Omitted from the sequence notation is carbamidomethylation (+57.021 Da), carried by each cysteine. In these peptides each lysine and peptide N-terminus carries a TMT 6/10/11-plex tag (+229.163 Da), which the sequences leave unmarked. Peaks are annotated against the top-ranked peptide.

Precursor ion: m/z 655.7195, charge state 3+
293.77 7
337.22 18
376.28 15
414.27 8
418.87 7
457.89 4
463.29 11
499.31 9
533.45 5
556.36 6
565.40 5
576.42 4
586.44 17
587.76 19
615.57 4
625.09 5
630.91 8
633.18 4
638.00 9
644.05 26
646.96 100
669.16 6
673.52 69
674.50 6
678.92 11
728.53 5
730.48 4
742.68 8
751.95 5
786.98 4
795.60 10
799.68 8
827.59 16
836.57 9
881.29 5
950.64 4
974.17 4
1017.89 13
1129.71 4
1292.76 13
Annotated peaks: y1 = 376.28; y2 = 463.29; y3 = 576.42; y4 = 673.52; y4^2 = 337.22; y5 = 836.57; y5^2 = 418.87; y6 = 950.64; b4 = 615.57; b5 = 728.53; b6 = 827.59; b7^2 = 457.89; b9 = 1129.71; b9^2 = 565.40; b10 = 1292.76; b10^2 = 646.96; b12^2 = 751.95; b13^2 = 795.60; b2-NH3 = 414.27; b8-H2O^2 = 499.31; b9-H2O^2 = 556.36; b10-H2O^2 = 638.00; a6 = 799.68; y4 13C = 674.50
Proposed peptide: NSIALVSTNYPLSK (99%)
Elemental formula: C83[13C]8H151N19[15N]2O26
Backbone bonds with an ion: 10 of 13
Protein: Spindle and kinetochore-associated protein 3 (SKA3, Q8IX90)
Residues: 301-314
Protein's organism: Homo sapiens
Residues whose order the peaks leave open: N1-A4

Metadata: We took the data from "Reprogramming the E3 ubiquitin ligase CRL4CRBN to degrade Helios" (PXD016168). The sample was prepared from Homo sapiens. The sample was digested using trypsin. These are CID spectra acquired on Orbitrap Fusion Lumos. The fragment scans are low resolution (about ±0.5 m/z).